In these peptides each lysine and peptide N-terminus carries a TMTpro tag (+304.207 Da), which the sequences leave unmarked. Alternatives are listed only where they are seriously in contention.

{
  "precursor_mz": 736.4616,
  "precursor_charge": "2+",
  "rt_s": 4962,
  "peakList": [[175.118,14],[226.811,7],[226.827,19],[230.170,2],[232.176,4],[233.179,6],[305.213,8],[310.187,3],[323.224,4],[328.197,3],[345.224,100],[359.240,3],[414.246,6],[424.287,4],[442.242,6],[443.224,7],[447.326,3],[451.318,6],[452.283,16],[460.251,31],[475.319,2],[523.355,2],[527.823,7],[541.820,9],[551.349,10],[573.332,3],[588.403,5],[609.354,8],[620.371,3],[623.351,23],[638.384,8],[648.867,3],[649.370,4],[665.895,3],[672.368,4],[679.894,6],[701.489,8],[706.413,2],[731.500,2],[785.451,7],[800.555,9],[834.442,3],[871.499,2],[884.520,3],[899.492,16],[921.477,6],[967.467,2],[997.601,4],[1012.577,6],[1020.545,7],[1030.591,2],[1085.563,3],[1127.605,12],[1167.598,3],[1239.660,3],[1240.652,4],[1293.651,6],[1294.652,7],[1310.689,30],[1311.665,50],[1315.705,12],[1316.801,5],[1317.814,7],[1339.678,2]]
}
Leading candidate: GILLVPSEALR
Est. probability: 0.90
Mods: only the fixed ones
Chemical formula: C61[13C]7H119N15[15N]2O18
Error: -0.5 ppm
Share of listed intensity explained: 11%
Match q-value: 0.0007
From protein: Probable macrolide-specific efflux protein (Bd0708, Q6MPY0)
Location: 238-248
Species: Bdellovibrio bacteriovorus
Measured neutral mass: 1470.909 Da
Order not shown by the fragments: G1-I2, P6-E8, A9-L10
Assignments: 175.118 = y1; 359.240 = y3; 672.368 = y6; 884.520 = y8; 997.601 = y9; 475.319 = b2; 588.403 = b3; 701.489 = b4; 800.555 = b5; 447.326 = a2; 305.213 = intact tag

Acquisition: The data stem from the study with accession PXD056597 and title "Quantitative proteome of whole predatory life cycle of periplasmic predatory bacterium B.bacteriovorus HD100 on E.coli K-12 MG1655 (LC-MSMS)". The sample was obtained from Bdellovibrio bacteriovorus HD100. Recorded for this sample: strain: HD100 and K-12 MG1655; material: cell pellet; genotype: wild type; medium: Ca/HEPES buffer. Digested with trypsin. Data were collected on Orbitrap Fusion Lumos.